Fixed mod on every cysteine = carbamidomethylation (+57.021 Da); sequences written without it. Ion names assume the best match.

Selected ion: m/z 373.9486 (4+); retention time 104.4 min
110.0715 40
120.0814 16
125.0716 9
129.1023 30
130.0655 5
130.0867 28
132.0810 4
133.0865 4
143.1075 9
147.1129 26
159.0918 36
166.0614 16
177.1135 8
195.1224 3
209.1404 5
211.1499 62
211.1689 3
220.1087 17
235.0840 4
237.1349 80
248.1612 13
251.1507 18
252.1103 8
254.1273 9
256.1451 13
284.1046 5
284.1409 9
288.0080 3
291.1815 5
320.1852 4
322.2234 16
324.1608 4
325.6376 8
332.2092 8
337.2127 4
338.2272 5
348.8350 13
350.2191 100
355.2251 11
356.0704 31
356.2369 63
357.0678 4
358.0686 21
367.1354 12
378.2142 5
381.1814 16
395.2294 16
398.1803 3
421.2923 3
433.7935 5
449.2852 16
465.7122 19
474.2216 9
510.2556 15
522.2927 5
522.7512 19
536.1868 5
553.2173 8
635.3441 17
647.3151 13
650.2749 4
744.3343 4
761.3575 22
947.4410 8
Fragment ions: y1 +K at 147.1129, y2 +T at 248.1612, y3 +F at 395.2294, y4 +D at 510.2556, y5 +H at 647.3151, y5 2+ at 324.1608, y6 +N at 761.3575, y6 2+ at 381.1814, y7 +W at 947.4410, y7 2+ at 474.2216, y8 2+ +P at 522.7512, y8 3+ at 348.8350, b2 +VH at 237.1349, b3 +L at 350.2191, b4 +V at 449.2852, y1-H2O at 129.1023, y1-NH3 at 130.0867, y6-NH3 at 744.3343, y7-NH3 2+ at 465.7122, b3-H2O at 332.2092, a2 at 209.1404, a3 at 322.2234, a4 at 421.2923, int HL at 251.1507, int NH at 252.1103, int PW-CO at 256.1451, int PW at 284.1409, int NHD at 367.1354, int PWN at 398.1803, int WNHD at 553.2173, imm H at 110.0715, imm F at 120.0814, imm W at 159.0918
Best candidate: VHLVPWNHDFTK
Reliability: 99%
Mods: none; Formula: C71H101N19O17; Calculated monoisotopic mass: 1491.7623 Da; Precursor mass error: +2.0 ppm; Protein match: Carbamoyl-phosphate synthase [ammonia], mitochondrial (CPS1, P31327); Residues whose order the peaks leave open: V1-H2

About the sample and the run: This sample is of Homo sapiens origin. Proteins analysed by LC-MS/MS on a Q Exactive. Conditions of this sample: method: Q Exactive, LC-MS/MS. The spectra were recorded with HCD fragmentation.